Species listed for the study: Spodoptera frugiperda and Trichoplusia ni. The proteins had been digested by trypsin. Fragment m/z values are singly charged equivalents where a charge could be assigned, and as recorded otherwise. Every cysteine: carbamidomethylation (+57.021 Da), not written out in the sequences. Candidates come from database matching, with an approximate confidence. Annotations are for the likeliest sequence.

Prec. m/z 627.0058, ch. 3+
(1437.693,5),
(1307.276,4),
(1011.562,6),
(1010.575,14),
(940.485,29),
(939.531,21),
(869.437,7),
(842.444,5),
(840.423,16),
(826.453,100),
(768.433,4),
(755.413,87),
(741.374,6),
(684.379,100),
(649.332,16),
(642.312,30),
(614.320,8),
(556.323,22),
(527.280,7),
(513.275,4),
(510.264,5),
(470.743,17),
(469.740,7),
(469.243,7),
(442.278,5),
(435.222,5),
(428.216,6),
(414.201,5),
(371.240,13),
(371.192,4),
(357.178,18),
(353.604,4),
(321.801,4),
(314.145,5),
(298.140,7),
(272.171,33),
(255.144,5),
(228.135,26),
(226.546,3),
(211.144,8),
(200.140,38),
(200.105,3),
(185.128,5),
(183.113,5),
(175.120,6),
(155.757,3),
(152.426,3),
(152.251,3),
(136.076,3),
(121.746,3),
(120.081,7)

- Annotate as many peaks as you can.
  175.120 y1 +R; 272.171 y2 +P; 371.240 y3 +V; 442.278 y4 +A; 556.323 y5 +N; 684.379 y7 +GA; 755.413 y8 +A; 826.453 y9 +A; 939.531 y10 +L; 1010.575 y11 +A; 228.135 b2 +NL; 357.178 b3 +E; 428.216 b4 +A; 527.280 b5 +V; 642.312 b6 +D; 741.374 b7 +V; 869.437 b8 +Q; 940.485 b9 +A; 255.144 y2-NH3; 510.264 b5-NH3; 200.140 a2; 185.128 AL internal; 200.105 QA internal; 314.145 AGAN internal; 414.201 DVQA internal

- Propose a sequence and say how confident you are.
  NLEAVDVQALAAGANAVPR (99%)

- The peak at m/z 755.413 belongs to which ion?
  That's y8 at m/z 755.413, in other words the last 8 residues (AGANAVPR), charge 1+.